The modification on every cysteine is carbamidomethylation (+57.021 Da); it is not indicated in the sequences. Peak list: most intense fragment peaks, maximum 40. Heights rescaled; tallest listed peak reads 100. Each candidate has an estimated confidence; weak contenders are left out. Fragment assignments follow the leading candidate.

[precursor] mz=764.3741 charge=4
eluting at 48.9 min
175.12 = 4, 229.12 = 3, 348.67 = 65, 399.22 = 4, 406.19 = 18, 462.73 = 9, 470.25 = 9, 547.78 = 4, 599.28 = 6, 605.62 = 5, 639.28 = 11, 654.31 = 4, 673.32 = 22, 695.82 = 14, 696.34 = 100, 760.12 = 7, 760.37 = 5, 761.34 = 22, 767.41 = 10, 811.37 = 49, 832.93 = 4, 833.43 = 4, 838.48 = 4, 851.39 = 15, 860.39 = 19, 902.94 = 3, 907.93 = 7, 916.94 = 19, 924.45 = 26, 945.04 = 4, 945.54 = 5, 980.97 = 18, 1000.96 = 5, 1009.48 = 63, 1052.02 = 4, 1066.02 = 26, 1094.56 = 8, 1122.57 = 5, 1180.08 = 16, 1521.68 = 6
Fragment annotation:
175.12,y1
470.25,y4
696.34,y6
348.67,y6^2+
811.37,y7
406.19,y7^2+
924.45,y8
462.73,y8^2+
1094.56,y10
547.78,y10^2+
767.41,y14^2+
832.93,y15^2+
639.28,b11^2+
695.82,b12^2+
1521.68,b13
761.34,b13^2+
860.39,b15^2+
916.94,b16^2+
980.97,b17^2+
654.31,b17^3+
1009.48,b18^2+
673.32,b18^3+
1066.02,b19^2+
1122.57,b20^2+
1180.08,b21^2+
851.39,b15-H2O^2+
907.93,b16-H2O^2+
1000.96,b18-NH3^2+
760.12,prec-NH3^4+
229.12,int LD
399.22,int GLLD
760.37,prec-NH3^4+ 13C
833.43,y15^2+ 13C
ID: ATGDERFYAEHLMPTLQGLLDPESAHR [99%]
Calculated monoisotopic mass: 3053.4665 Da; Cleavages seen: 12 of 26; Observed mass: 3053.467 Da

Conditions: Sample conditions: run type: standard. Fragmentation technique: HCD. The peptides are synthetic standards.